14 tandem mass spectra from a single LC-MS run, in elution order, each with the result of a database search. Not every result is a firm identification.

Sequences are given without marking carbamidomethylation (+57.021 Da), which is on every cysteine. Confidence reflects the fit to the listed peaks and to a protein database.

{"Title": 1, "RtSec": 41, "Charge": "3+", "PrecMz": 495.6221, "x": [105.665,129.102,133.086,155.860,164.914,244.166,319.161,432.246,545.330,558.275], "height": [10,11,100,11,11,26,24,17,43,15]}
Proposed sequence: LNAMGAVGLILLGDK
How sure: 90%
Bond coverage: 4 of 14
Peak annotations: 129.102 (y1-H2O); 319.161 (y3); 432.246 (y4); 545.330 (y5); 558.275 (b6)

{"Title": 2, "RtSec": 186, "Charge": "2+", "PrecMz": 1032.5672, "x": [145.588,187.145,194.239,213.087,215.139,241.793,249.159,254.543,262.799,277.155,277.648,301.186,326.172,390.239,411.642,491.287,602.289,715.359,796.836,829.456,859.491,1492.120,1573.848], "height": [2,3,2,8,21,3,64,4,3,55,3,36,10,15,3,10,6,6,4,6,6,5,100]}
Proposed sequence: YILTPDIFEILSETKPGK
How sure: 90%
Bond coverage: 5 of 17
Peak annotations: 187.145 (internal LT-CO); 213.087 (internal PD); 215.139 (internal LT); 249.159 (a2); 277.155 (b2); 301.186 (y3); 326.172 (internal PDI); 390.239 (b3); 491.287 (b4); 859.491 (y8); 1573.848 (y14)

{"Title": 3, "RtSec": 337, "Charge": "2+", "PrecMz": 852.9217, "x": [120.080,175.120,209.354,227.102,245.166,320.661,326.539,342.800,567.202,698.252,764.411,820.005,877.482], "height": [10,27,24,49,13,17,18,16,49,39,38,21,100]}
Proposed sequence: QNDPEMILSLAGGGFR
How sure: 60%
Peak annotations: 120.080 (immonium F); 175.120 (y1); 227.102 (internal PE); 567.202 (b5-NH3); 698.252 (b6-NH3); 764.411 (y8); 877.482 (y9)

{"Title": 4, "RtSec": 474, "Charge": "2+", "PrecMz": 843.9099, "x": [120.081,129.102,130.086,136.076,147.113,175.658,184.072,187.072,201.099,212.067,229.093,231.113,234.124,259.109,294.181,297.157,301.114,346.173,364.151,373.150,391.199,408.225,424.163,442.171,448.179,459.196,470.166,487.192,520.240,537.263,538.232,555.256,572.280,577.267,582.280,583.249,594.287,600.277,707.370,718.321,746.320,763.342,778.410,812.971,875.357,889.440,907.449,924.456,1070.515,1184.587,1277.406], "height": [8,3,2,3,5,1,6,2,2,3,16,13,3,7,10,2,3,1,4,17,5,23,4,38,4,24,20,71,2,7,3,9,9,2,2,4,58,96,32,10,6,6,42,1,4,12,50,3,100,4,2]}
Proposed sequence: QFNNLYEALGENFK
How sure: 99%
Bond coverage: 9 of 13
Peak annotations: 120.081 (immonium F); 129.102 (y1-H2O); 130.086 (y1-NH3); 136.076 (immonium Y); 147.113 (y1); 187.072 (internal GE); 201.099 (internal NN-CO); 229.093 (internal NN); 259.109 (b2-NH3); 294.181 (y2); 301.114 (internal GEN); 364.151 (internal YEA); 373.150 (b3-NH3); 391.199 (y3-NH3); 408.225 (y3); 448.179 (internal GENF); 487.192 (b4-NH3); 520.240 (y4-NH3); 537.263 (y4); 594.287 (y5); 600.277 (b5-NH3); 707.370 (y6); 763.342 (b6-NH3); 778.410 (y7); 889.440 (y8-H2O); 907.449 (y8); 1070.515 (y9)

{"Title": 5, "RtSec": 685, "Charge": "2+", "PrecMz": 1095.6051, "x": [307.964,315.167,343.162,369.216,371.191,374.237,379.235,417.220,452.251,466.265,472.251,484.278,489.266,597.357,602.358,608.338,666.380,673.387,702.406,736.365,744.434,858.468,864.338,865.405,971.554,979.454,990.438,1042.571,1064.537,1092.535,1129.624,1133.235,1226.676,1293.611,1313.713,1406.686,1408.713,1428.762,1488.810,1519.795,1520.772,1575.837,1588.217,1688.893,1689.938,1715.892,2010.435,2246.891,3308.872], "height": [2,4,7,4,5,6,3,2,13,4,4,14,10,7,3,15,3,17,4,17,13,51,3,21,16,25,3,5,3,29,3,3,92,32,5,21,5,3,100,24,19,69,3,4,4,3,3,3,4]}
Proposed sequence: TLSSLLSPTEVNNLLGVSAFK
How sure: 90%
Bond coverage: 5 of 20
Peak annotations: 315.167 (internal GVSA); 343.162 (internal EVN); 371.191 (b4-H2O); 452.251 (y4); 484.278 (b5-H2O); 597.357 (b6-H2O); 608.338 (y6); 702.406 (b7); 1488.810 (y14); 1575.837 (y15); 1688.893 (y16)

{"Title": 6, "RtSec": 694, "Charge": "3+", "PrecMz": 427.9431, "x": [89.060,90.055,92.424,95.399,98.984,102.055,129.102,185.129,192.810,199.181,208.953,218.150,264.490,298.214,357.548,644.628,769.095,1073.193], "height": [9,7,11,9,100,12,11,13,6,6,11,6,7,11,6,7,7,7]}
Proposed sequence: IALILAEILNKA
How sure: 90%
Bond coverage: 4 of 11
Protein: L-seryl-tRNA(Sec) selenium transferase (selA, A0AAE7P966)
Peak annotations: 90.055 (y1); 102.055 (immonium E); 185.129 (b2); 218.150 (y2); 298.214 (b3)

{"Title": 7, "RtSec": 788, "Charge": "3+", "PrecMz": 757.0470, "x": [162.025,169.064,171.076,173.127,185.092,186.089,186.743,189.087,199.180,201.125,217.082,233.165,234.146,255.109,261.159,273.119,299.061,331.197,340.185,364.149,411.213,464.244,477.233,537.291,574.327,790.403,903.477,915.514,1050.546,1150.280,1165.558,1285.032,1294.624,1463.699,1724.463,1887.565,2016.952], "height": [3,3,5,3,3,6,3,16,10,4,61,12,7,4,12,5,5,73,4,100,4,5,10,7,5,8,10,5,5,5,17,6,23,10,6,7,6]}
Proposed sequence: TDFILGQSLEDFLDKTDPSK
How sure: 99%
Bond coverage: 10 of 19
Protein: tRNA U34 carboxymethyltransferase (cmoB, O25173)
Peak annotations: 173.127 (internal SL-CO); 185.092 (internal PS); 186.089 (internal GQ); 189.087 (a2); 201.125 (internal SL); 217.082 (b2); 233.165 (internal FI-CO); 234.146 (y2); 255.109 (internal GQS-H2O); 261.159 (internal FI); 273.119 (internal GQS); 331.197 (y3); 364.149 (b3); 477.233 (b4); 790.403 (y7); 903.477 (y8); 1050.546 (y9); 1165.558 (y10); 1294.624 (y11)

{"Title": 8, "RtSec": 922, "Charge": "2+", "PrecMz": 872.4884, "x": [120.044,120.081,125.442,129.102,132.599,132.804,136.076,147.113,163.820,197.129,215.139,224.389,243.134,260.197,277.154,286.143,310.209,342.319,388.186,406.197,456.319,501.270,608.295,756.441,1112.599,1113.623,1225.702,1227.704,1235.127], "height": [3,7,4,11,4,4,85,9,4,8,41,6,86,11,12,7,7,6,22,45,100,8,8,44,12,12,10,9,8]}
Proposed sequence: ELYLLNEINWPVIK
How sure: 99%
Bond coverage: 8 of 13
Protein: DNA repair protein RadA (radA, P56148)
Peak annotations: 129.102 (y1-H2O); 136.076 (immonium Y); 147.113 (y1); 197.129 (internal PV); 215.139 (a2); 243.134 (b2); 260.197 (y2); 277.154 (internal LY); 388.186 (b3-H2O); 406.197 (b3); 456.319 (y4); 501.270 (b4-H2O); 756.441 (y6); 1112.599 (y9); 1225.702 (y10)

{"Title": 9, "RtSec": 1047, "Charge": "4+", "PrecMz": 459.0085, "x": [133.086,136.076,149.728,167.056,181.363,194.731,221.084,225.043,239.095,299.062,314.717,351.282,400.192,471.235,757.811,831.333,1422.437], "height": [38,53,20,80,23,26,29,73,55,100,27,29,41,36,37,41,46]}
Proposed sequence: RNEAYIGVLIDDLITK
How sure: 60%
Peak annotations: 136.076 (immonium Y); 400.192 (b3); 471.235 (b4)

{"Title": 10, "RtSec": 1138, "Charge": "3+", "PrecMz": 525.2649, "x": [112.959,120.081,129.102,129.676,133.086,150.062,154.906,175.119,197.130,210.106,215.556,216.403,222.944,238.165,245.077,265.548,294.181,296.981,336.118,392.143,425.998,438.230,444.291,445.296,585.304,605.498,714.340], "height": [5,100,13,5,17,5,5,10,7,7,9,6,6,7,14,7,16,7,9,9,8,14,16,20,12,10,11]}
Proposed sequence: ELDEFLLEFGSFK
How sure: 90%
Bond coverage: 4 of 12
Peak annotations: 120.081 (immonium F); 129.102 (y1-H2O); 245.077 (internal DE); 294.181 (y2); 392.143 (internal DEF); 438.230 (y4); 585.304 (y5); 714.340 (y6)

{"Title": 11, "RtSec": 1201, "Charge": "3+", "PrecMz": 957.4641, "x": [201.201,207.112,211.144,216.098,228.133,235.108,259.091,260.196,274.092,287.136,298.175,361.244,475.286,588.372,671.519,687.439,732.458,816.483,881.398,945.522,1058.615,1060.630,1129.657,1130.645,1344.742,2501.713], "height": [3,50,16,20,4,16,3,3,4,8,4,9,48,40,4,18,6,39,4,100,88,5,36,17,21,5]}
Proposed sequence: YAPLSDEHTTM(+15.99)TYSQALEEVLNTLK
How sure: 90%
Bond coverage: 11 of 24
Peak annotations: 207.112 (a2); 211.144 (internal PL); 216.098 (internal SQ); 228.133 (internal LN); 235.108 (b2); 259.091 (internal EE); 260.196 (y2); 287.136 (internal SQA); 298.175 (internal PLS); 361.244 (y3); 475.286 (y4); 588.372 (y5); 687.439 (y6); 816.483 (y7); 945.522 (y8); 1058.615 (y9); 1129.657 (y10); 1344.742 (y12)

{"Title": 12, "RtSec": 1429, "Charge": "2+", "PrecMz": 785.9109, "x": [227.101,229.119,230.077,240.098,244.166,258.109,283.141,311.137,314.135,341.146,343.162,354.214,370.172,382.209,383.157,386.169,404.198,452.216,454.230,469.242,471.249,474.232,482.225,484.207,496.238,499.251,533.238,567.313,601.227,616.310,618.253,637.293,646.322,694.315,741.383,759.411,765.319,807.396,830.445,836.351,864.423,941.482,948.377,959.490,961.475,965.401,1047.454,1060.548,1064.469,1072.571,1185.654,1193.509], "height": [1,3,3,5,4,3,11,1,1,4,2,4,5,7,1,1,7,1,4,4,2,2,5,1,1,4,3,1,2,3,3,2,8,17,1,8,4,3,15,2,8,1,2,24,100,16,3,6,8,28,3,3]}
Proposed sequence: GVDNLLEALLECPK
How sure: 99%
Bond coverage: 9 of 13
Protein: 4-hydroxy-tetrahydrodipicolinate reductase (dapB, P94844)
Peak annotations: 244.166 (y2); 343.162 (internal DNL); 386.169 (b4); 404.198 (y3); 471.249 (y8-H2O++); 482.225 (b5-NH3); 499.251 (b5); 533.238 (y4); 646.322 (y5); 741.383 (b7); 759.411 (y6); 830.445 (y7); 941.482 (y8-H2O); 959.490 (y8); 1072.571 (y9); 1185.654 (y10)
Likely interfering peptide: NPENYFAEVEQAAFAPSNVVPGIGYSPDR/4 at m/z 785.38, with 341.146 (b3); 474.232 (y4); 618.253 (b5); 637.293 (y5); 694.315 (y6); 765.319 (b6); 807.396 (y7); 864.423 (y8); 961.475 (y9); 965.401 (b8); 1060.548 (y10); 1064.469 (b9); 1193.509 (b10)

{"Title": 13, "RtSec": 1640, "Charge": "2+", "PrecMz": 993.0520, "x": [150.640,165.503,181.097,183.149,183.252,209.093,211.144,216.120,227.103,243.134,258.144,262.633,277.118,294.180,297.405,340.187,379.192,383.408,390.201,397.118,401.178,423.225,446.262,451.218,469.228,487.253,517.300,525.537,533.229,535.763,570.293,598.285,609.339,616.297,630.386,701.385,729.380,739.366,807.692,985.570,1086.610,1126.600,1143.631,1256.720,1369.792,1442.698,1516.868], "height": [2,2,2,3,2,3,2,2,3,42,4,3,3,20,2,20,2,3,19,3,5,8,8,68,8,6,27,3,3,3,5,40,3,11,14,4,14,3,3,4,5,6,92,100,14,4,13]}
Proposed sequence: EPLEFIIGTNQIIAGLEK
How sure: 99%
Bond coverage: 11 of 17
Protein: FKBP-type peptidyl-prolyl cis-trans isomerase SlyD (slyD, O25748)
Peak annotations: 183.149 (internal PL-CO); 209.093 (b2-H2O); 211.144 (internal PL); 227.103 (b2); 243.134 (internal LE); 258.144 (y2-H2O); 277.118 (internal EF); 340.187 (b3); 390.201 (internal LEF); 401.178 (internal GTNQ); 446.262 (y4); 451.218 (b4-H2O); 469.228 (b4); 487.253 (internal PLEF); 517.300 (y5); 598.285 (b5-H2O); 616.297 (b5); 630.386 (y6); 701.385 (a6); 729.380 (b6); 985.570 (y9); 1086.610 (y10); 1126.600 (y11-NH3); 1143.631 (y11); 1256.720 (y12); 1369.792 (y13); 1516.868 (y14)

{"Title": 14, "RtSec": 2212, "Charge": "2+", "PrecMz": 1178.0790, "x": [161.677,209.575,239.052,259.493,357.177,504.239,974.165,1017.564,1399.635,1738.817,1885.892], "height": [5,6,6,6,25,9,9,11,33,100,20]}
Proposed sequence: GLADIFPEINEVYEQGLYER
How sure: 60%
Peak annotations: 357.177 (b4); 1399.635 (y11); 1738.817 (y14); 1885.892 (y15)

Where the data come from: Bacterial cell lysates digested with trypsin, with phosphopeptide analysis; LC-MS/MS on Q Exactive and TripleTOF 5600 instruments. Sample details: organism: Helicobacter pylori. Digest: trypsin.